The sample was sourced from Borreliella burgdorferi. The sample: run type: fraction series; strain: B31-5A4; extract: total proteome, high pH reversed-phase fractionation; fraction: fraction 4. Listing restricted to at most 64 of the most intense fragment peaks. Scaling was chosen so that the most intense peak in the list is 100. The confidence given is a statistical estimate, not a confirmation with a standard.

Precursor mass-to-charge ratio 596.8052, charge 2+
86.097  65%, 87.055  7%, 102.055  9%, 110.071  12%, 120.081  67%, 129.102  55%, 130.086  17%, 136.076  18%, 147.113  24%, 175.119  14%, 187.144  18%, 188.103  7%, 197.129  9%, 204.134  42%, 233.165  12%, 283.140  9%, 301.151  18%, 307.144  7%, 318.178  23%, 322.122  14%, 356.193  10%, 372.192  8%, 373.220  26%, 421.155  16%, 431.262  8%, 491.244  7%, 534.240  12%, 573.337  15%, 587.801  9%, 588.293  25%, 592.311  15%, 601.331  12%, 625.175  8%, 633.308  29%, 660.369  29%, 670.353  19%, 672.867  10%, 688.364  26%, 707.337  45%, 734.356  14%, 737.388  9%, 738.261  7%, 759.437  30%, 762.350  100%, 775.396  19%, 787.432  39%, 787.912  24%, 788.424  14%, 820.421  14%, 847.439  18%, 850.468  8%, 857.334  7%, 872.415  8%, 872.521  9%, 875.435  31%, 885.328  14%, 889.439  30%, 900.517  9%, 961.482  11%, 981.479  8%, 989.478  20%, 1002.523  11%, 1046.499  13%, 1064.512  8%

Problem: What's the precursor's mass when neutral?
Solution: Applying (m/z − 1.00728) × 2 yields 1191.596 Da.

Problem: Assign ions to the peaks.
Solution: 86.097 Imm-L/I, 87.055 Imm-N, 129.102 y1-H2O, 130.086 y1-NH3, 147.113 y1, 204.134 y2, 301.151 y3-NH3, 318.178 y3, 421.155 b3, 431.262 y4, 534.240 b4, 587.801 precursor-H2O 2+, 588.293 precursor-NH3 2+, 734.356 a6, 762.350 b6, 847.439 a7, 875.435 b7, 961.482 a8, 989.478 b8, 1046.499 b9

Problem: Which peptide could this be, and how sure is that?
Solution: PS[+79.9663]RLLDINGK (secure)

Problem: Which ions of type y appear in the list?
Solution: y1, y2, y3 and y4.

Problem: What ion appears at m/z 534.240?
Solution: The signal at m/z 534.240 corresponds to b4, namely the first 4 residues (PSRL), charge 1+.

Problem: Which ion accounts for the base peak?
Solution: m/z 762.350 corresponds to b6, i.e. the first 6 residues (PSRLLD), charge 1+.